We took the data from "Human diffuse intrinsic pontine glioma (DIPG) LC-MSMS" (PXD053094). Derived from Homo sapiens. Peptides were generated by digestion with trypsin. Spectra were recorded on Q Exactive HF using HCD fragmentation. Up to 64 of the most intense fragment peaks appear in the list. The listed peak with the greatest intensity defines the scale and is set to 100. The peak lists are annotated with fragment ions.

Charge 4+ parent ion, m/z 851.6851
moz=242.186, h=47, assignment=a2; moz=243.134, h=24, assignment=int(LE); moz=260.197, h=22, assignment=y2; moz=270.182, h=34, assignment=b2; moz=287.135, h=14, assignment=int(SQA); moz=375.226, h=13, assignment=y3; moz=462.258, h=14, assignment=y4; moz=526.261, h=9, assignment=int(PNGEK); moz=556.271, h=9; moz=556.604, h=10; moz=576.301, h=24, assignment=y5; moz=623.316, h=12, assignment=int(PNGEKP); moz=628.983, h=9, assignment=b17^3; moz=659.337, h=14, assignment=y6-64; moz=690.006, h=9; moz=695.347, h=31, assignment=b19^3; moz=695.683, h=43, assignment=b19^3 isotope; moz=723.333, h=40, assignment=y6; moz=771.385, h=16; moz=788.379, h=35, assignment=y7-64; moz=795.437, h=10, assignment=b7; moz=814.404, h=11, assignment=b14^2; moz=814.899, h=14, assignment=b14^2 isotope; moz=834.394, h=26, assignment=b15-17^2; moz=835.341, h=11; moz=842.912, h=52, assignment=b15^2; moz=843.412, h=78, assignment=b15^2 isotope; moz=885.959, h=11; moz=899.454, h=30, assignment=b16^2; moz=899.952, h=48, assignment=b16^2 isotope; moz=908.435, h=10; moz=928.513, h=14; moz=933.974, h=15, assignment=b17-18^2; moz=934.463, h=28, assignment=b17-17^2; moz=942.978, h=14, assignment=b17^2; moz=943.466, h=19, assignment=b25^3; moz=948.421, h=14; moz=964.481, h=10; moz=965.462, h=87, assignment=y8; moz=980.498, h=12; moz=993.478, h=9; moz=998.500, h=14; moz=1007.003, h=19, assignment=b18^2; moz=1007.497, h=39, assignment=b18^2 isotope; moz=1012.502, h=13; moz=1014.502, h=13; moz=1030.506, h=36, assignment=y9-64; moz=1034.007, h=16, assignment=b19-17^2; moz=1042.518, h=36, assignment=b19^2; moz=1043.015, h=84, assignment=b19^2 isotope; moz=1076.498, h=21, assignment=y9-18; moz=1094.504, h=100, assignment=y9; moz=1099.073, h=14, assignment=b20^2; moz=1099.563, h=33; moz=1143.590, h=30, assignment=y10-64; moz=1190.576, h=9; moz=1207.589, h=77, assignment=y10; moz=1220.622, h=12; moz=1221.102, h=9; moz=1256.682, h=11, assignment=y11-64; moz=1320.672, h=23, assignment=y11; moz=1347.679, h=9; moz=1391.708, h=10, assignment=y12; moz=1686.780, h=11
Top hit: (cam)-IVKPNGEKPDEFESGISQALLELEM(ox)NSDLK
Probability correct: 0.65
Neutral mass: 3402.711 Da